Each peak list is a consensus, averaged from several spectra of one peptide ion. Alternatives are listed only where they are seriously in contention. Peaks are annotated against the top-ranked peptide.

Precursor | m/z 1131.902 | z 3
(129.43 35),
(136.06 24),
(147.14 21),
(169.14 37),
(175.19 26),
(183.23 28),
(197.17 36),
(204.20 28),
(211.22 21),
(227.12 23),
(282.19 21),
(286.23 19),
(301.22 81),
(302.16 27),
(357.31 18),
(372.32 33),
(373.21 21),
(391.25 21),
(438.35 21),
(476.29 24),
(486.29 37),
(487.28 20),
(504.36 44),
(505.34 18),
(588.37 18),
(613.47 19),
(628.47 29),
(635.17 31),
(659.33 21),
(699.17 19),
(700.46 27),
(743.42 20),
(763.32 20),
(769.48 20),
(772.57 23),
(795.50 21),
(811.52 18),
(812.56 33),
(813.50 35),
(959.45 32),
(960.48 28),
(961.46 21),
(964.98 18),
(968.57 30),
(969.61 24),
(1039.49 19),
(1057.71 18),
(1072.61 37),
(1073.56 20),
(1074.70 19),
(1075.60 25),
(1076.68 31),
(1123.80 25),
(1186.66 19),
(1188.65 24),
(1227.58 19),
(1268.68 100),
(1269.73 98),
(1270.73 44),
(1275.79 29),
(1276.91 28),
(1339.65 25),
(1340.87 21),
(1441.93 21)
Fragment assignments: 147.14 [y(1)+ +K], 204.20 [y(2)+ +G], 301.22 [y(3)+ +P], 372.32 [y(4)+ +A], 628.47 [y(6)+ +QQ], 743.42 [y(7)+ +D], 959.45 [y(9)+ +TD], 1268.68 [y(12)+ +PVI], 635.17 [y(12)++], 1339.65 [y(13)+ +A], 504.36 [b(5)+], 700.46 [b(7)+ +PV], 813.50 [b(8)+ +I], 1186.66 [b(13)+], 486.29 [b(5)-H2O+], 795.50 [b(8)-H2O+], 968.57 [b(20)-H2O++], 476.29 [a(5)+], 1072.61 [y(10)+ or b(11)+], 505.34 [b(5)+ M+1], 1269.73 [y(12)+ M+1]
Proposed sequence: IAM(ox)TAPVITTGGGEPEPIAMTAPVITDDQQAPGK
Confidence: very likely
Molecular formula: C146H241N37O51S2 | Calculated mass: 3392.6844 Da | Share of listed intensity explained: 44%

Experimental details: Organism of origin: Zea mays. MS/MS fragmentation: HCD. MS2 resolution: low (0.5 m/z tolerance).